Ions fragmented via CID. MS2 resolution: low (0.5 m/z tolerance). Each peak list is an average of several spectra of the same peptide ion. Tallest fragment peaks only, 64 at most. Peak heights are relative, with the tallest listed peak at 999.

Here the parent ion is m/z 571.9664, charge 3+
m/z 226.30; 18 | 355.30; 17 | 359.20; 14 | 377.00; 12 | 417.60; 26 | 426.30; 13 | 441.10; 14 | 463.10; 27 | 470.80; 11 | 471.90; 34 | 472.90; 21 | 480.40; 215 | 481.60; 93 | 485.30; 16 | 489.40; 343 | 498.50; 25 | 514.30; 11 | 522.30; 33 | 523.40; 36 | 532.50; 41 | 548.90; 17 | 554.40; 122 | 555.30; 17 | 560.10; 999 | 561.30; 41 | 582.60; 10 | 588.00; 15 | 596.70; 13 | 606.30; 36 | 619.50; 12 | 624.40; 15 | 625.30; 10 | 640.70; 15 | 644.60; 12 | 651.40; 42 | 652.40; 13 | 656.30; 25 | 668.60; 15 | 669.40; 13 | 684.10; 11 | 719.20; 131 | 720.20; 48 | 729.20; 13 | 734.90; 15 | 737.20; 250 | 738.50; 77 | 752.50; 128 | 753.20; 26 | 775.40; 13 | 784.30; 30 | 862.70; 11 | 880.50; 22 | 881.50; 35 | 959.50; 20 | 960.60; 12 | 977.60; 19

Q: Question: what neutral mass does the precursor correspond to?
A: Take the m/z, subtract 1.00728, multiply what remains by 3, and you get 1712.877 Da.

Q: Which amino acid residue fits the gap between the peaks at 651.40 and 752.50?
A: Measured gap 101.10 versus residue mass 101.05: a match to threonine (T).

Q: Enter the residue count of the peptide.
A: Residue count: 14.

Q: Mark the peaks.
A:
y4	522.30
y5	651.40
y6	752.50
y7	880.50
y8^2	489.40
b9^2	532.50
y8-H2O	959.50
y8-H2O^2	480.40
b5-H2O	606.30
y5 13C	652.40
y8-H2O 13C	960.60

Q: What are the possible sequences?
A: {"ELHPFLPQTEFVEK": "99%"}

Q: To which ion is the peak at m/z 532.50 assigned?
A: m/z 532.50 represents b9^2, namely the first 9 residues (ELHPFLPQT), charge 2+.

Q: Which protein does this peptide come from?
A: Uncharacterized oxidoreductase C26F1.07 (SPAC26F1.07, Q10494), residues 191 to 204.